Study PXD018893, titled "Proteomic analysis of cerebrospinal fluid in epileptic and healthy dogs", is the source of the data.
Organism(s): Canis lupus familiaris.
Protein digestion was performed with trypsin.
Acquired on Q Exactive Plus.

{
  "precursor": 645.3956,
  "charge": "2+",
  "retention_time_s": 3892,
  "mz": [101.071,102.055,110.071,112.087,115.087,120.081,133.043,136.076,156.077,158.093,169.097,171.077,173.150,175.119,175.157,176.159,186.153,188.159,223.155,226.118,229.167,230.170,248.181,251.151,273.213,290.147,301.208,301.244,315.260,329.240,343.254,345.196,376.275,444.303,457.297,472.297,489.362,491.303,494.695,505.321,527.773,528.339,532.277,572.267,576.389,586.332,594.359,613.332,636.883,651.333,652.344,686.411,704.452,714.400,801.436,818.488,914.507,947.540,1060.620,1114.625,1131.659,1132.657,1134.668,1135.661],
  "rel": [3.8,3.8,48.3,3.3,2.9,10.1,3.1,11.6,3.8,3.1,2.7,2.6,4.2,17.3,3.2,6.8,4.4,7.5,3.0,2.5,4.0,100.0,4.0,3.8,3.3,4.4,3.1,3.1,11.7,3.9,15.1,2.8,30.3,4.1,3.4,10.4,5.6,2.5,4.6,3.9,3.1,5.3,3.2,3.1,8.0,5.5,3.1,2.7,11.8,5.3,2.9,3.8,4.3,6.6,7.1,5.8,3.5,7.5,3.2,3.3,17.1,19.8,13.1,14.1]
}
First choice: [TMT6plex]-LENQSLK[TMT6plex]
Assignment confidence: 98%
Modifications: a TMT 6/10/11-plex tag on the N-terminus and a TMT 6/10/11-plex tag on K7
Chemical formula: C51[13C]8H102N12[15N]2O17
Calculated mass: 1288.7756 Da
Mass error: +0.8 ppm
Matched intensity: 46%
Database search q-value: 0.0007
Precursor neutral mass: 1288.777 Da
Stretches of unproven order: none
Peak assignments:
m/z 101.071: imm Q
m/z 102.055: imm E
m/z 230.170: whole tag
m/z 315.260: a(1)
m/z 343.254: b(1)
m/z 376.275: y(1)
m/z 444.303: a(2)
m/z 472.297: b(2)
m/z 489.362: y(2)
m/z 576.389: y(3)
m/z 586.332: b(3)
m/z 636.883: precursor-NH3 2+
m/z 704.452: y(4)
m/z 714.400: b(4)
m/z 801.436: b(5)
m/z 818.488: y(5)
m/z 914.507: b(6)
m/z 947.540: y(6)